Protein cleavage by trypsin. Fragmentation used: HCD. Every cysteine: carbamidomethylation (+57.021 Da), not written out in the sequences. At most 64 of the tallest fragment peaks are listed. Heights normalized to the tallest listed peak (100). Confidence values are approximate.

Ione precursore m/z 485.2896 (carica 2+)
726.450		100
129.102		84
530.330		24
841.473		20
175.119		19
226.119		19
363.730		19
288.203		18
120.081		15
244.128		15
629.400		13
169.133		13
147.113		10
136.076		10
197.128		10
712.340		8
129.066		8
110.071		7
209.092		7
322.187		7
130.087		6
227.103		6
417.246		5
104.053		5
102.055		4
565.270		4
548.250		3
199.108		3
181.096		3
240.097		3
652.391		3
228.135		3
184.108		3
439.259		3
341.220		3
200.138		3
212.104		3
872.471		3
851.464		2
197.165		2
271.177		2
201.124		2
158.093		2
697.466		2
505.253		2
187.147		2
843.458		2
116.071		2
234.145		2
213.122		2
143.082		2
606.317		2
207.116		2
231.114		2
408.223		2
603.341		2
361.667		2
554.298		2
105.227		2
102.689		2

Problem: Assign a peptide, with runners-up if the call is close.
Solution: KDPVIEIR
Assignment confidence: 99%

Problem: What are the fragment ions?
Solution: [(726.450, "y_6"), (530.330, "y_4"), (841.473, "y_7"), (175.119, "y_1"), (226.119, "b_2-18"), (363.730, "y_6^2"), (288.203, "y_2"), (244.128, "b_2"), (629.400, "y_5"), (169.133, "int. PV-28"), (197.128, "int. PV"), (227.103, "b_2-17"), (417.246, "y_3"), (102.055, "imm E"), (271.177, "y_2-17"), (158.093, "y_1-17")]

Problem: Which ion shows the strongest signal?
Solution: m/z 726.450 is identified as y_6, representing the last 6 residues (PVIEIR), charge 1+.

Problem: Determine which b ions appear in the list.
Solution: b2.